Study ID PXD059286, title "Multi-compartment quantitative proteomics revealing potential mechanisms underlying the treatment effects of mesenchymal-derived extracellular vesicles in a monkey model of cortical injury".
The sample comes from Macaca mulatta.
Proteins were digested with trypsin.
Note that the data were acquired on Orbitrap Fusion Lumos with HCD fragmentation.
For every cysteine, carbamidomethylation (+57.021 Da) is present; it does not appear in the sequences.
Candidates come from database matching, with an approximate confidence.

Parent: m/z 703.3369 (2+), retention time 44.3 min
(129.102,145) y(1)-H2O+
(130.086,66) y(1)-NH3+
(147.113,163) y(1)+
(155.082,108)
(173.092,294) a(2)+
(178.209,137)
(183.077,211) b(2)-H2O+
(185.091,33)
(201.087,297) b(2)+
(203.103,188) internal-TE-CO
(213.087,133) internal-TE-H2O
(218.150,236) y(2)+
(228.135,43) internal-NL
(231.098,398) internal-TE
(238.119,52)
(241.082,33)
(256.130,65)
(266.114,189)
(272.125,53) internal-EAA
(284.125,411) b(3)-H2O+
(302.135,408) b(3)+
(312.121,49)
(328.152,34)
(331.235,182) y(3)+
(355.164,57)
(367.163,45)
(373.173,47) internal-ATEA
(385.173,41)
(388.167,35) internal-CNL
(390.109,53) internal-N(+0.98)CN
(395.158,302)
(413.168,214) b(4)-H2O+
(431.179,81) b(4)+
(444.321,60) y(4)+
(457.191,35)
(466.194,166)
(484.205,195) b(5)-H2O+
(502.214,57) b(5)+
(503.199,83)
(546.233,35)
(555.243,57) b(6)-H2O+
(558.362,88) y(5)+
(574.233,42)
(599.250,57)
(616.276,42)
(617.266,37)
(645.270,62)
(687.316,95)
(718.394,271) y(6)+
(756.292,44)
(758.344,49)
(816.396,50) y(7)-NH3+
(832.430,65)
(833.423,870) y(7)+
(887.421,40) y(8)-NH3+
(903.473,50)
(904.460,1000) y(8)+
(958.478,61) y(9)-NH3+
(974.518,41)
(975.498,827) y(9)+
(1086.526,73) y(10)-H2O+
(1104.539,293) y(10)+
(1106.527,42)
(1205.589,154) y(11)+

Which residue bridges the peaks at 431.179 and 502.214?
The gap equals 71.035 and corresponds to alanine (A), which has a residue mass of 71.037.

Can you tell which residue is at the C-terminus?
Lysine, written K.

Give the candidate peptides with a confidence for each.
#1 EATEAAN(+0.98)CNLLAK (prob. 99%)

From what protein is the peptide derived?
Alpha-2-HS-glycoprotein (EGK_11811, G7MJ30), residues 213 to 225 (other genes whose proteins hold it: 1).

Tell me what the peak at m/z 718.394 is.
You are looking at y(6)+ at m/z 718.394, which corresponds to the last 6 residues (CNLLAK), charge 1+.